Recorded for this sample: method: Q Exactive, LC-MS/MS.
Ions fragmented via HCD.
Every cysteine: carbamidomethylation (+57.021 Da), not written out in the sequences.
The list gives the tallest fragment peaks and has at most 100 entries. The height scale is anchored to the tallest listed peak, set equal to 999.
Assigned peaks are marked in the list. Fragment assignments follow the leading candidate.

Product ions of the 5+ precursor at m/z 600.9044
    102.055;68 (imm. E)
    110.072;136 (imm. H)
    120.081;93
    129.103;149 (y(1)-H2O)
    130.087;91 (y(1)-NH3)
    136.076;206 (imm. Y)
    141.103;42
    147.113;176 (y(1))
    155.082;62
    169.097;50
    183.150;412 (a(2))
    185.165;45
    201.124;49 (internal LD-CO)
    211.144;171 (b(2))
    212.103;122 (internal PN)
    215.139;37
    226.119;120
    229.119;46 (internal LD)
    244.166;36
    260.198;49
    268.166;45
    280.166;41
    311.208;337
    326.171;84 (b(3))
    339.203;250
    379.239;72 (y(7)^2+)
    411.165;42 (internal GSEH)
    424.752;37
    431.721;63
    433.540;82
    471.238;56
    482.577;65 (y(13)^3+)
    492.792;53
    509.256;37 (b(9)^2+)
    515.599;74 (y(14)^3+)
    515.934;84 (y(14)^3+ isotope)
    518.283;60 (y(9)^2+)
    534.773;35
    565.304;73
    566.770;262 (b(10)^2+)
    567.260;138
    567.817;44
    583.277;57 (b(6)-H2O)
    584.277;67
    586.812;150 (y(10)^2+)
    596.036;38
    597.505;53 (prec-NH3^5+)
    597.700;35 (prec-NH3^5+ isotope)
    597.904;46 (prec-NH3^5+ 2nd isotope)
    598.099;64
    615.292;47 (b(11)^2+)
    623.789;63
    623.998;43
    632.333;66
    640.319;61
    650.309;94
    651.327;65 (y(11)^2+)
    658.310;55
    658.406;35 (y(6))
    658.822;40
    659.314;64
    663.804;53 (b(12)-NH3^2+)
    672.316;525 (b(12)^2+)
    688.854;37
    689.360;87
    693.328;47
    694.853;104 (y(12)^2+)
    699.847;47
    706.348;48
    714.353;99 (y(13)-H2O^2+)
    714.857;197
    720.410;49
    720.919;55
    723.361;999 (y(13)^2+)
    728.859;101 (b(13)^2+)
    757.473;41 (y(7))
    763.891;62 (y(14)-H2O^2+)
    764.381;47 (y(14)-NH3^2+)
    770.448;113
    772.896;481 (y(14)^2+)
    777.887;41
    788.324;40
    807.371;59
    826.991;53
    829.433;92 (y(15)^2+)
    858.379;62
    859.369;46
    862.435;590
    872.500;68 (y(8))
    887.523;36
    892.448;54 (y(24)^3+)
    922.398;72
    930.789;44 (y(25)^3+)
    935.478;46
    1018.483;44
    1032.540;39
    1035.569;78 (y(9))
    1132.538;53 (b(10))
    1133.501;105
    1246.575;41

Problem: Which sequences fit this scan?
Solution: PLDSTSRIM[Oxidation]DPNIVGSEHYDVARGVQK
Posterior probability: 99%

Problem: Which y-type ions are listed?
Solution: y1, y6, y7, y8, y9, y10, y11, y12, y13, y14, y15, y24 and y25.